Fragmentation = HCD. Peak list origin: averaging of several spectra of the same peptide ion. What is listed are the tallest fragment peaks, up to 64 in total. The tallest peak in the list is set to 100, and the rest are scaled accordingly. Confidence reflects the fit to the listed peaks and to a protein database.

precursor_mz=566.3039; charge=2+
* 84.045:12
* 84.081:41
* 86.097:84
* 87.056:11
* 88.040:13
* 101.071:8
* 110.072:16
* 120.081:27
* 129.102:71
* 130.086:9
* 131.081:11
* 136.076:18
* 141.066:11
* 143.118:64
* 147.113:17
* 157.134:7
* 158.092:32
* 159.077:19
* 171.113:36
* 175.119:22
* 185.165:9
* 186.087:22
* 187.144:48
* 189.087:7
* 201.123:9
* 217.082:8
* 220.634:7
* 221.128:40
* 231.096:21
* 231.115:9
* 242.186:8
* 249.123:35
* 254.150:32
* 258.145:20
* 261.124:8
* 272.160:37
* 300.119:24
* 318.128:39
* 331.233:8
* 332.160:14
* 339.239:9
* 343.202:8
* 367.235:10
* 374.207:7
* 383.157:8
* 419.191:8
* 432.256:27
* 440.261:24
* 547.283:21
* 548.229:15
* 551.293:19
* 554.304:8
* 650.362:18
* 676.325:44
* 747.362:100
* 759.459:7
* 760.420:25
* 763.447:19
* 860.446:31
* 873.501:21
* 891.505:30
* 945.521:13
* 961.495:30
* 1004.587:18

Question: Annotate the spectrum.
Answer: 84.05 is Imm-E-H2O | 86.10 is Imm-L/I | 88.04 is Imm-D | 143.12 is a2 | 158.09 is y1-NH3 | 171.11 is b2 | 175.12 is y1 | 254.15 is b3-H2O | 258.15 is int(GSL) | 272.16 is b3 | 367.24 is b4-H2O | 432.26 is y4 | 547.28 is y5 | 676.33 is y6 | 747.36 is y7 | 860.45 is y8 | 961.50 is y9

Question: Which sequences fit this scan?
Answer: {"GITLAEDGSLR": "99%"}

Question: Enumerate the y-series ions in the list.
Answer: y1, y4, y5, y6, y7, y8 and y9.

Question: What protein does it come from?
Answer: Putative xanthine dehydrogenase FAD-binding subunit XdhB (xdhB, Q46800), residues 60 to 70.

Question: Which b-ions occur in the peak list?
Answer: b2 and b3.

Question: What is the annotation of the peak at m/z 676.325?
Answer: What appears at m/z 676.325 is y6, namely the last 6 residues (EDGSLR), charge 1+.